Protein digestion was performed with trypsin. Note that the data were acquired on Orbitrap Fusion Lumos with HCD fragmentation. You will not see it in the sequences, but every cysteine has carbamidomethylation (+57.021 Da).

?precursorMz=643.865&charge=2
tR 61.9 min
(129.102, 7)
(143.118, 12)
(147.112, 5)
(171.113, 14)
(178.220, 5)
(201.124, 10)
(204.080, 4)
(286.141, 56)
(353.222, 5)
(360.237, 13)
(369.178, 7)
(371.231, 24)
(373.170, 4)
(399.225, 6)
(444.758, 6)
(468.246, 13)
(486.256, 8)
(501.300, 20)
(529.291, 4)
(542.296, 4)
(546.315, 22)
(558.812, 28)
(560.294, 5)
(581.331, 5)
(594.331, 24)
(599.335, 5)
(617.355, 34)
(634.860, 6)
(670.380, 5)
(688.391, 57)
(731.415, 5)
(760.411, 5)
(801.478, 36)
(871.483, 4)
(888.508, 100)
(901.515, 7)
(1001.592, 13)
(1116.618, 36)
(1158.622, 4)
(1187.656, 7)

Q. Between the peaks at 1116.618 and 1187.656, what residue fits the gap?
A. The two peaks differ by 71.038; this matches alanine (A), residue mass 71.037.

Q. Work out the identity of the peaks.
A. y_1 (147.11), y_3 (360.24), y_4 (546.32), y_5 (617.36), y_6 (688.39), y_7 (801.48), y_8 (888.51), y_8^2 (444.76), y_9 (1001.59), y_9^2 (501.30), y_10 (1116.62), y_10^2 (558.81), y_11 (1187.66), y_11^2 (594.33), b_2 (171.11), b_3 (286.14), b_4 (399.23), b_5 (486.26), b_7 (670.38), y_1-H2O (129.10), y_4-NH3 (529.29), y_8-NH3 (871.48), b_5-H2O (468.25), b_6-H2O (581.33), a_2 (143.12), a_4 (371.23), p-H2O^2 (634.86), int(IS) (201.12)

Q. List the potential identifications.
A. VADISLAAWGRK
Confidence in the match: almost certain

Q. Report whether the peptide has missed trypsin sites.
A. The missed-cleavage count is 1, with no cut after R11.